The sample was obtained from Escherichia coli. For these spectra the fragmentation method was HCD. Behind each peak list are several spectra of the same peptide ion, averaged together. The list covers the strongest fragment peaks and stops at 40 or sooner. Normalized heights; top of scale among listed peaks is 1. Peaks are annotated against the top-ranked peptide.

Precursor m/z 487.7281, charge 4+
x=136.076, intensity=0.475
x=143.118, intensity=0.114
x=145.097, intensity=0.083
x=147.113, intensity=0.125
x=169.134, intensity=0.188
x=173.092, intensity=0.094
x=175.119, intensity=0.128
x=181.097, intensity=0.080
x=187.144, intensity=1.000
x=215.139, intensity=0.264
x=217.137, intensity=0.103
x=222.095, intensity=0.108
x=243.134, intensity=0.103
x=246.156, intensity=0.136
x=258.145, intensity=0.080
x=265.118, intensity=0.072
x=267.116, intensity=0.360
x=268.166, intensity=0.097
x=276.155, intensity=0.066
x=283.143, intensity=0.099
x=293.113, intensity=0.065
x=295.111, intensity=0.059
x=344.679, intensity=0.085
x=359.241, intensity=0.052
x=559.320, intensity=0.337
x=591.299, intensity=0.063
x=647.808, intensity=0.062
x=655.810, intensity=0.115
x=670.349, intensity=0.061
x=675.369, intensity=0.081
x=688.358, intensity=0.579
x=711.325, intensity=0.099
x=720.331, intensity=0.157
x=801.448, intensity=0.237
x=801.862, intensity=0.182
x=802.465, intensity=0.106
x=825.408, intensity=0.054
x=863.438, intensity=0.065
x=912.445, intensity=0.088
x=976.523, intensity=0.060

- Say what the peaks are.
  147.11: y1 +K
276.16: y2 +E
591.30: y5 +SEV
688.36: y6 +P
344.68: y6 2+
825.41: y7 +H
912.45: y8 +S
655.81: y11 2+ +FNH
720.33: y12 2+ +E
801.86: y13 2+ +Y
215.14: b2 +TL
258.15: y2-H2O
711.33: y12-H2O 2+
187.14: a2
265.12: internal YE-CO
267.12: internal MY-CO
293.11: internal YE
295.11: internal MY
136.08: imm(Y)

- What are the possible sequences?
  TLMYEFNHSHPSEVEK - near certain, 99%

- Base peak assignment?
  m/z 187.144 is labelled a2, which refers to the first 2 residues (TL), charge 1+, minus CO.